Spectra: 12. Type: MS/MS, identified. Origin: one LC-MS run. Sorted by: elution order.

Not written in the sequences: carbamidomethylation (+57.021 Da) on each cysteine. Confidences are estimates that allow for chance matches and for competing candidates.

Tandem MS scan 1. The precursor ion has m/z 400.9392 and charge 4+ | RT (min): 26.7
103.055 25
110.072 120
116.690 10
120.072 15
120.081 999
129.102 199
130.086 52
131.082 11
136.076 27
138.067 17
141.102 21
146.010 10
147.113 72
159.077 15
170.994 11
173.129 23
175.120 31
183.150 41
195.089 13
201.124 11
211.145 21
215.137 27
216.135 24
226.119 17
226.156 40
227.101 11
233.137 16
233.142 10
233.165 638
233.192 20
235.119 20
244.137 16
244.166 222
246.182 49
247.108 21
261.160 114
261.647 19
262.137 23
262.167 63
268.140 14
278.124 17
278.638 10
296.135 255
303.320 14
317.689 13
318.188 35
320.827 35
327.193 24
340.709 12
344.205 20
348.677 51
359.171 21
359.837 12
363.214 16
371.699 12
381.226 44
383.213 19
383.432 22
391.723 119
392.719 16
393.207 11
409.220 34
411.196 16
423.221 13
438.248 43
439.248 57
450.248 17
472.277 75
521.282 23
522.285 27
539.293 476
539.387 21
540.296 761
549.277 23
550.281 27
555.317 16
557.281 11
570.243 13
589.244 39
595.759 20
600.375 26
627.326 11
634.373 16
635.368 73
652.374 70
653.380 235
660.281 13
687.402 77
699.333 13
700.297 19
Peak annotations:
- 147.113: y1 +K
- 262.137: y2 +D
- 589.244: y5 +PDD
- 359.171: y6(2+) +K
- 423.221: y7(2+) +K
- 320.827: y8(3+) +D
- 595.759: y10(2+) +DD
- 660.281: y11(2+) +E
- 129.102: y1-H2O
- 130.086: y1-NH3
- 699.333: y6-H2O
- 393.207: b4-H2O
- 141.102: a2
Top candidate: APLEDDDKKPDDDK (confidence 90%)
Observed mass: 1599.728 Da
Looks chimeric with: FLTGHPK, charge 2, m/z 400.23; its peaks: y2 244.166, b2 261.160, y3 381.226, y4 438.248, y5 539.293, y6 652.374

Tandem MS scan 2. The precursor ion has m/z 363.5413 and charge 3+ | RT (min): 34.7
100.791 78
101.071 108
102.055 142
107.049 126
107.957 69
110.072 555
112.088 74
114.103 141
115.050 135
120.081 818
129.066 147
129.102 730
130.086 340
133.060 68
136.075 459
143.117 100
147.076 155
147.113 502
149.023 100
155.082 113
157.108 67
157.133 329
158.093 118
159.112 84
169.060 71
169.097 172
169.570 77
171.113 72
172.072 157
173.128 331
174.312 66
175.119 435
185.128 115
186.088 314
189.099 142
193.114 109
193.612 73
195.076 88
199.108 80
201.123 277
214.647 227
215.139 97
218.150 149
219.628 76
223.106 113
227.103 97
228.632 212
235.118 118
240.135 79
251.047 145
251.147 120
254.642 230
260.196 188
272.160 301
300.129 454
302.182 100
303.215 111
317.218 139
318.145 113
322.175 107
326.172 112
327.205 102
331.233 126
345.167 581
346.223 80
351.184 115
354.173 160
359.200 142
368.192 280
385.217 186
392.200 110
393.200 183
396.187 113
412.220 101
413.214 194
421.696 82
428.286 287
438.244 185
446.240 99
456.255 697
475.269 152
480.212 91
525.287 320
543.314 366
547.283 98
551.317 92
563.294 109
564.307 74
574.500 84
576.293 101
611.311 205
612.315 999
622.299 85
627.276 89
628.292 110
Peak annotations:
- 147.113: y1 +K
- 260.196: y2 +L
- 331.233: y3 +A
- 428.286: y4 +P
- 214.647: y4(2+)
- 446.240: b4
- 547.283: b5 +T
- 129.102: y1-H2O
- 130.086: y1-NH3
- 136.075: imm Y
Top candidate: KPGYTNPALK (confidence 90%)
Observed mass: 1087.602 Da

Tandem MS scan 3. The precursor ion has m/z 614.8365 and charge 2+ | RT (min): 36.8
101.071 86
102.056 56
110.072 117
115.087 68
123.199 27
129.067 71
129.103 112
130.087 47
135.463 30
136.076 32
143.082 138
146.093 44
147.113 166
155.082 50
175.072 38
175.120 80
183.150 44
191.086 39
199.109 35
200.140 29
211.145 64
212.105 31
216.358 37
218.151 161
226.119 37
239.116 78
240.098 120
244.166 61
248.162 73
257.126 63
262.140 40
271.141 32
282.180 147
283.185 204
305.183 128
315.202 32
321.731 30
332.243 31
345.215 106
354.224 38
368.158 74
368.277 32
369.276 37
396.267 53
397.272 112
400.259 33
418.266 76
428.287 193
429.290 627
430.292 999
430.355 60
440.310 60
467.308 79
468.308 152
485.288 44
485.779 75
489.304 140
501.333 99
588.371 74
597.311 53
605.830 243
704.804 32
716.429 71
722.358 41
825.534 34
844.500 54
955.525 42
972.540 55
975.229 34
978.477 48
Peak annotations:
- 147.113: y1 +K
- 248.162: y2 +T
- 305.183: y3 +G
- 418.266: y4 +L
- 489.304: y5 +A
- 588.371: y6 +V
- 716.429: y7 +Q
- 844.500: y8 +Q
- 972.540: y9 +Q
- 257.126: b2 +QQ
- 129.103: y1-H2O
- 130.087: y1-NH3
- 400.259: y4-H2O
- 955.525: y9-NH3
- 239.116: b2-H2O
- 240.098: b2-NH3
- 368.158: b3-NH3
- 722.358: b6-H2O
- 101.071: a1
- 605.830: precursor-H2O(2+)
Top candidate: QQQQQVALGTK (confidence 99%)
Observed mass: 1227.658 Da

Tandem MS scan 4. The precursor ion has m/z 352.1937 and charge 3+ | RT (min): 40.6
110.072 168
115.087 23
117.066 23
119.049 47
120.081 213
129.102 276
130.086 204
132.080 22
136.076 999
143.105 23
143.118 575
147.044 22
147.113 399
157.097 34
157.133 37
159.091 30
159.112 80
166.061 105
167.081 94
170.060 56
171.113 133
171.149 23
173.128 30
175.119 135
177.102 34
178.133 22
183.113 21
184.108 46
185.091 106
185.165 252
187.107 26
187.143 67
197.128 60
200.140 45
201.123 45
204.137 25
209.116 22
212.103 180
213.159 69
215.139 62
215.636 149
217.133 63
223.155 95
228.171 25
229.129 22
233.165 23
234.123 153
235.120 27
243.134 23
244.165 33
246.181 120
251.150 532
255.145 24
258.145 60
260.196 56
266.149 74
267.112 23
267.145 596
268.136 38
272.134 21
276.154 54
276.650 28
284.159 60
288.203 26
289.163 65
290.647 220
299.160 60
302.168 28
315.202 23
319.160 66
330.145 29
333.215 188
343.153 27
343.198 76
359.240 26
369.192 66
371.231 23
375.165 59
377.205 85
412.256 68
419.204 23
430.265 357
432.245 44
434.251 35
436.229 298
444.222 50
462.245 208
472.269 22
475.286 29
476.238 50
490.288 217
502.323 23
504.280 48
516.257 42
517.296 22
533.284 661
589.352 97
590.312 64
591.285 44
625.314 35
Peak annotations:
- 147.113: y1 +K
- 246.181: y2 +V
- 333.215: y3 +S
- 430.265: y4 +P
- 215.636: y4(2+)
- 251.150: b2 +LH
- 462.245: b4 +PN
- 625.314: b5 +Y
- 129.102: y1-H2O
- 130.086: y1-NH3
- 228.171: y2-H2O
- 315.202: y3-H2O
- 412.256: y4-H2O
- 223.155: a2
- 434.251: a4
- 266.149: internal-PSV-H2O
- 284.159: internal-PSV
- 375.165: internal-PNY
- 110.072: imm H
- 136.076: imm Y
Top candidate: LHPNYPSVK (confidence 99%)
Observed mass: 1053.559 Da

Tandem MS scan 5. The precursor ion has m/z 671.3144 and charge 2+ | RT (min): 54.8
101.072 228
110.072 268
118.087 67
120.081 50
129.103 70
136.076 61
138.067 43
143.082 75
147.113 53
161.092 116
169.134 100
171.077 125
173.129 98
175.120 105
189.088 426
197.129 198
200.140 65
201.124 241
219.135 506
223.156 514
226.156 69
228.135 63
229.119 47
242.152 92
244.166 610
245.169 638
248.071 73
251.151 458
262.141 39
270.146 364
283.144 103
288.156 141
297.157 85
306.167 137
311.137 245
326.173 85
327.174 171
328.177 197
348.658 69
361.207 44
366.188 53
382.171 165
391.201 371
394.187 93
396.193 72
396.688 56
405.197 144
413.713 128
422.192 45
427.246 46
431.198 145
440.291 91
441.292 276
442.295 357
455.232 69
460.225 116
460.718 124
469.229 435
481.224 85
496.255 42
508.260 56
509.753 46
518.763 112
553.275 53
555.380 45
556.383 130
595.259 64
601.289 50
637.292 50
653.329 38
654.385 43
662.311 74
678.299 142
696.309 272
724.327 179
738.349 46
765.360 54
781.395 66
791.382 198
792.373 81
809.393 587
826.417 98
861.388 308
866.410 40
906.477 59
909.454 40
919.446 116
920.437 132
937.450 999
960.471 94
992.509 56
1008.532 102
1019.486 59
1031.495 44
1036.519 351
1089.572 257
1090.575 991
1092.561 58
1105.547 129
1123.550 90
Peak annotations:
- 175.120: y1 +R
- 508.260: y4 +GFE
- 637.292: y5 +E
- 724.327: y6 +S
- 861.388: y7 +H
- 431.198: y7(2+)
- 960.471: y8 +V
- 1031.495: y9 +A
- 311.137: b4
- 382.171: b5 +A
- 422.192: y7-H2O(2+)
- 662.311: precursor-H2O(2+)
- 101.072: imm Q
- 110.072: imm H
- 120.081: imm F
Top candidate: (pyro)-QAGAAVHSEGFER (confidence 90%)
Observed mass: 1340.614 Da

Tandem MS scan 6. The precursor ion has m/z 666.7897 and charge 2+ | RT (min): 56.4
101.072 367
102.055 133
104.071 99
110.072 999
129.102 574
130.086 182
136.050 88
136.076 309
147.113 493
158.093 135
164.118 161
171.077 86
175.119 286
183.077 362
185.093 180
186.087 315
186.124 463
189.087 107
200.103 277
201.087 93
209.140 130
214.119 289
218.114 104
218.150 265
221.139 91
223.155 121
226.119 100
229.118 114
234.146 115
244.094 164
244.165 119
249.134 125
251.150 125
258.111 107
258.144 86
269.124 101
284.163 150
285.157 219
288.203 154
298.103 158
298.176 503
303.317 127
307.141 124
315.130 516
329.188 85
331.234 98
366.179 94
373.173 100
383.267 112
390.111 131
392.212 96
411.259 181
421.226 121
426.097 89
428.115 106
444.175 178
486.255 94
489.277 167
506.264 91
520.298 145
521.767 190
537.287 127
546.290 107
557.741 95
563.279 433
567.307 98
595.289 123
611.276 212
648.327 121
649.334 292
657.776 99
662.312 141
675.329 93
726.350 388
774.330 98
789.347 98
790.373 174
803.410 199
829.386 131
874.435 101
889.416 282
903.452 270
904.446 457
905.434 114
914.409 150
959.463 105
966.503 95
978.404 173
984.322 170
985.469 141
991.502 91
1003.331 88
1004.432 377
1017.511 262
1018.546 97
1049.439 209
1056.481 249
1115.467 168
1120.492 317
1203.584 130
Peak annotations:
- 147.113: y1 +K
- 234.146: y2 +S
- 392.212: y4 +SA
- 506.264: y5 +N
- 563.279: y6 +G
- 726.350: y7 +Y
- 889.416: y8 +Y
- 1004.432: y9 +D
- 201.087: b2 +(ac)-SA
- 444.175: b4 +QD
- 129.102: y1-H2O
- 130.086: y1-NH3
- 1115.467: y10-NH3
- 557.741: y10-H2O(2+)
- 183.077: b2-H2O
- 102.055: a1
- 657.776: precursor-H2O(2+)
- 315.130: internal-AQD
- 101.072: imm Q
- 136.076: imm Y
Top candidate: (ac)-SAQDYYGNSASK (confidence 99%)
Observed mass: 1331.565 Da

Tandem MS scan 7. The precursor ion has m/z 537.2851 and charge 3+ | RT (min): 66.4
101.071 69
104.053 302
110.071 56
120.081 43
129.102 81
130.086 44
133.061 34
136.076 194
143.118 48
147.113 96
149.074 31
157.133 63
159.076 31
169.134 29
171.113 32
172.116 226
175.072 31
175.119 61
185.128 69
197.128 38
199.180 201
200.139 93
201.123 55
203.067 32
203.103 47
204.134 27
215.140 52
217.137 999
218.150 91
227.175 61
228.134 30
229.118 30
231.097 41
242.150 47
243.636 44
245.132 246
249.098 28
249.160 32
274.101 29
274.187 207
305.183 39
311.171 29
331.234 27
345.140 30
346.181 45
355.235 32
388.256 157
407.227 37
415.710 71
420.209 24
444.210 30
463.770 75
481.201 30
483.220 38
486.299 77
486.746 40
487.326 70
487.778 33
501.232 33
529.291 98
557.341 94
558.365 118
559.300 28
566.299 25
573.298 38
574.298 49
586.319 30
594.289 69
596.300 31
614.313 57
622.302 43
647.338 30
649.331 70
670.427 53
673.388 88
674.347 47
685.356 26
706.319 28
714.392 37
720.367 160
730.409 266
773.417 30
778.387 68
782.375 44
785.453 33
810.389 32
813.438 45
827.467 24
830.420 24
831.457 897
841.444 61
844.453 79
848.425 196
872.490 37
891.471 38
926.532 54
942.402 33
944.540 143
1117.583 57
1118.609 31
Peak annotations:
- 147.113: y1 +K
- 204.134: y2 +G
- 305.183: y3 +T
- 420.209: y4 +D
- 647.338: y6 +NL
- 1117.583: y10
- 559.300: y10(2+)
- 228.134: b2 +NL
- 129.102: y1-H2O
- 130.086: y1-NH3
- 200.139: a2
- 101.071: imm Q
- 110.071: imm H
- 136.076: imm Y
Top candidate: NLQHPPIYNLDTGK (confidence 90%)
Observed mass: 1608.833 Da

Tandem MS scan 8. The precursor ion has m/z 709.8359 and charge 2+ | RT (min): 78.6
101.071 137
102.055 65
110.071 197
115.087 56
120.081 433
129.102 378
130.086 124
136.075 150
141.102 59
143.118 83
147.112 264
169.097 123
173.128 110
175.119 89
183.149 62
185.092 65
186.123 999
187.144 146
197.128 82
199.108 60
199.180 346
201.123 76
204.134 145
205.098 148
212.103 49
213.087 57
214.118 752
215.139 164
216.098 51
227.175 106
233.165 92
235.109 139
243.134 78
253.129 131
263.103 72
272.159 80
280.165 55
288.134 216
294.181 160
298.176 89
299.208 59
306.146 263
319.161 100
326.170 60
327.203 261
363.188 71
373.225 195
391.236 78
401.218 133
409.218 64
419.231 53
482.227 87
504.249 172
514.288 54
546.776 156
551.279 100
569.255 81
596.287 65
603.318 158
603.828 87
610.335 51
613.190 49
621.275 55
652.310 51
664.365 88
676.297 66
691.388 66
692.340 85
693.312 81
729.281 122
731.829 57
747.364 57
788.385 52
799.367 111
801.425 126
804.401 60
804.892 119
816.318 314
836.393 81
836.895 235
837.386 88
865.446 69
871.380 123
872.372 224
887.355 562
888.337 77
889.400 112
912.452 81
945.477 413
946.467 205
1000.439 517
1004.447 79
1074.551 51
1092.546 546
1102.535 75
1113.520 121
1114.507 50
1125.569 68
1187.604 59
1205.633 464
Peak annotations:
- 147.112: y1 +K
- 204.134: y2 +G
- 319.161: y3 +D
- 482.227: y4 +Y
- 569.255: y5 +S
- 729.281: y6 +C
- 816.318: y7 +S
- 887.355: y8 +A
- 1000.439: y9 +L
- 1113.520: y10 +I
- 205.098: b2 +FG
- 306.146: b3 +T
- 419.231: b4 +I
- 129.102: y1-H2O
- 130.086: y1-NH3
- 186.123: y2-H2O
- 288.134: b3-H2O
- 401.218: b4-H2O
- 391.236: a4
- 272.159: internal-GTI
- 120.081: imm F
- 136.075: imm Y
Top candidate: FGTILASCSYDGK (confidence 99%)
Observed mass: 1417.657 Da
Looks chimeric with: NVLFGSHLQEFK, charge 2, m/z 709.87; its peaks: b2 214.118, y2 294.181, b3 327.203, y4 551.279, y5 664.365, y6 801.425, y8 945.477, y9 1092.546, b10 1125.569, y10 1205.633

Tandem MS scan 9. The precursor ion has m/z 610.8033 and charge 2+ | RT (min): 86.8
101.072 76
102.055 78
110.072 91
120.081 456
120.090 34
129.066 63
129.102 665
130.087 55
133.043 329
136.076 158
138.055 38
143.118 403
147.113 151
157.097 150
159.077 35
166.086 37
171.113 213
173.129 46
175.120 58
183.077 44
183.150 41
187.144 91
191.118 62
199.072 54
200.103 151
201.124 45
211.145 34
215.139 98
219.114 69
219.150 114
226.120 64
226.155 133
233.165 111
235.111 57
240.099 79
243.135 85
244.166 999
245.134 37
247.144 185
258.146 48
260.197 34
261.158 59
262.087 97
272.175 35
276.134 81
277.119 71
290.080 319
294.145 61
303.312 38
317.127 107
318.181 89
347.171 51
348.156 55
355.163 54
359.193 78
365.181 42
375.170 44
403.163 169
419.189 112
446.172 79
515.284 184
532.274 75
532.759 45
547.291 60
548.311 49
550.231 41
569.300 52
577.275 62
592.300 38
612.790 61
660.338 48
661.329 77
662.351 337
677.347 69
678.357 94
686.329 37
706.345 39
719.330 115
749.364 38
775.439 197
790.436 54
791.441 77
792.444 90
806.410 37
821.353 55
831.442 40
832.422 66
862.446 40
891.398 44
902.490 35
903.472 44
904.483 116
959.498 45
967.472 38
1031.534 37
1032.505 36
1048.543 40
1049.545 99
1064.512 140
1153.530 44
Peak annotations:
- 147.113: y1 +K
- 244.166: y2 +P
- 359.193: y3 +D
- 515.284: y5 +GV
- 258.146: y5(2+)
- 662.351: y6 +F
- 775.439: y7 +I
- 904.483: y8 +E
- 1064.512: y9 +C
- 532.759: y9(2+)
- 157.097: b2 +GV
- 317.127: b3 +C
- 446.172: b4 +E
- 130.087: y1-NH3
- 226.155: y2-H2O
- 129.102: a2
- 318.181: internal-IFG
- 403.163: internal-CEI
- 550.231: internal-CEIF
- 102.055: imm E
- 120.081: imm F
- 133.043: imm C(cam)
Top candidate: GVCEIFGVDPK (confidence 99%)
Observed mass: 1219.592 Da

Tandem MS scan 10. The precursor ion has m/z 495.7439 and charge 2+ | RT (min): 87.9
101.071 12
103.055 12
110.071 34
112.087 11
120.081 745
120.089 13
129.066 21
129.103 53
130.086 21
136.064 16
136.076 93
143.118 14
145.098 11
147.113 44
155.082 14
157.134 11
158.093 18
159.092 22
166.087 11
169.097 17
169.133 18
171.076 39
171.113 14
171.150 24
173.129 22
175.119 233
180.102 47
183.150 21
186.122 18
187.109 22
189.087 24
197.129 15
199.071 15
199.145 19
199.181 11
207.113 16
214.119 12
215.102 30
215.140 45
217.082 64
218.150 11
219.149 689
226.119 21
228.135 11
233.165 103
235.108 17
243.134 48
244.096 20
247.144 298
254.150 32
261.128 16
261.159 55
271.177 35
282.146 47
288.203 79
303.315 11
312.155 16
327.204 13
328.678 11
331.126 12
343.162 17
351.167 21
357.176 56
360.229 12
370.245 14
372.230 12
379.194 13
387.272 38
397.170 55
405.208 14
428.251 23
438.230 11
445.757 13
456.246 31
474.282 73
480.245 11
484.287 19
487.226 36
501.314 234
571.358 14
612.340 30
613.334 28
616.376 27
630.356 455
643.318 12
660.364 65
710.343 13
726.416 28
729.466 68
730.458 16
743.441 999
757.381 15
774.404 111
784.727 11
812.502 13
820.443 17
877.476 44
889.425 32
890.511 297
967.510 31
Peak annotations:
- 175.119: y1 +R
- 288.203: y2 +L
- 474.282: y3 +W
- 660.364: y4 +W
- 774.404: y5 +N
- 889.425: y6 +D
- 217.082: b2 +TD
- 331.126: b3 +N
- 158.093: y1-NH3
- 271.177: y2-NH3
- 757.381: y5-NH3
- 379.194: y5-NH3(2+)
- 199.071: b2-H2O
- 189.087: a2
- 487.226: precursor-NH3(2+)
- 112.087: imm R-NH3
- 159.092: imm W
Top candidate: TDNWWLR (confidence 90%)
Observed mass: 989.473 Da
Looks chimeric with: VFLENVIR, charge 2, m/z 495.29; its peaks: b2 247.144, b3 360.229, y3 387.272, y4 501.314, y5 630.356, y6 743.441, y7 890.511

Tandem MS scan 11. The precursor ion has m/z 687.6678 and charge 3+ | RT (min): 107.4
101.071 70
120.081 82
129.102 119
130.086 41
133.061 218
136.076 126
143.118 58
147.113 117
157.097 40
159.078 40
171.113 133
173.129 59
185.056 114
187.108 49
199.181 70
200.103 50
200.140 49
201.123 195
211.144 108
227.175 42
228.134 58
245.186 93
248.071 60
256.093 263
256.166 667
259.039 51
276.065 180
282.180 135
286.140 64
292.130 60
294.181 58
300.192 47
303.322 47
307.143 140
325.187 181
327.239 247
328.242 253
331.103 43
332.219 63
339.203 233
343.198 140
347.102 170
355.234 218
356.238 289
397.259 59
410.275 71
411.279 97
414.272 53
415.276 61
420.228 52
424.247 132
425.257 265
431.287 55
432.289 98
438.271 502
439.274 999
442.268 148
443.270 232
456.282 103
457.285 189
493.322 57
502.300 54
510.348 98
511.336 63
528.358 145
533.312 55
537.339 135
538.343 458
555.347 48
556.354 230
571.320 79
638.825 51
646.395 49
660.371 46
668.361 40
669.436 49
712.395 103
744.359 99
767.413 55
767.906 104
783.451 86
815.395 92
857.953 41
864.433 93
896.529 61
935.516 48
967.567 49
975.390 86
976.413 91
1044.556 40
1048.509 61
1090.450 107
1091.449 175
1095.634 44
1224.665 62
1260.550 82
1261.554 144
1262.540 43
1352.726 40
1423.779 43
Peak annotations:
- 147.113: y1 +K
- 307.143: y2 +C
- 420.228: y3 +L
- 533.312: y4 +L
- 646.395: y5 +L
- 783.451: y6 +H
- 896.529: y7 +I
- 967.567: y8 +A
- 1095.634: y9 +Q
- 1224.665: y10 +E
- 1352.726: y11 +Q
- 1423.779: y12 +A
- 712.395: y12(2+)
- 857.953: y14(2+) +YQ
- 276.065: b2 +DC
- 347.102: b3 +A
- 129.102: y1-H2O
- 130.086: y1-NH3
- 668.361: y11-NH3(2+)
- 767.413: y13-H2O(2+)
- 767.906: y13-NH3(2+)
- 1260.550: b11-H2O
- 248.071: a2
- 101.071: imm Q
- 136.076: imm Y
Top candidate: DCAYQAQEQAIHLLLCK (confidence 90%)
Observed mass: 2059.982 Da

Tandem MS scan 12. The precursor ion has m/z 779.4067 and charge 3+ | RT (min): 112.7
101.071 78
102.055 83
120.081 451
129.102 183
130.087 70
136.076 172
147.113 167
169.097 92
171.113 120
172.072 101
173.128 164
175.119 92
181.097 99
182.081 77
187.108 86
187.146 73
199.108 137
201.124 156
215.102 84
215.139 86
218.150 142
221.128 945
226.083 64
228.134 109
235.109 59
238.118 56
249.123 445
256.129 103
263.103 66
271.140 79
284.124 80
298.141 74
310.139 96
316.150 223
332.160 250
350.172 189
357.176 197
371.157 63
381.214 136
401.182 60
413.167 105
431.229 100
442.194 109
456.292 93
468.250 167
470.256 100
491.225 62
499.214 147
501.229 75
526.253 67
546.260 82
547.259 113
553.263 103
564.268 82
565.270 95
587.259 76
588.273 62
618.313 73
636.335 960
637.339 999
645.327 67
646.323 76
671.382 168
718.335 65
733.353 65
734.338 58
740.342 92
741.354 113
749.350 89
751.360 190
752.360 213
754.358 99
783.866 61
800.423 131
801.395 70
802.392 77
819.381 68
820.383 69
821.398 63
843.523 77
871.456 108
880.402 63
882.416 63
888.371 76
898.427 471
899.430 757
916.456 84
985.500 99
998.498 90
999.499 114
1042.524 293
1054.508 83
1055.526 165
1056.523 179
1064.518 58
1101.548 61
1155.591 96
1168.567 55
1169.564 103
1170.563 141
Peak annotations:
- 175.119: y1 +R
- 456.292: y4 +PAL
- 671.382: y6 +TN
- 800.423: y7 +E
- 871.456: y8 +A
- 985.500: y9 +N
- 1042.524: y10 +G
- 1155.591: y11 +L
- 228.134: b2 +LN
- 357.176: b3 +E
- 470.256: b4 +L
- 882.416: b8
- 1064.518: b10-H2O
- 102.055: imm E
Top candidate: LNELPEADISVLGNAETNPALR (confidence 90%)
Observed mass: 2335.198 Da

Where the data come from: Cleavage enzyme: trypsin. Fragmented using HCD.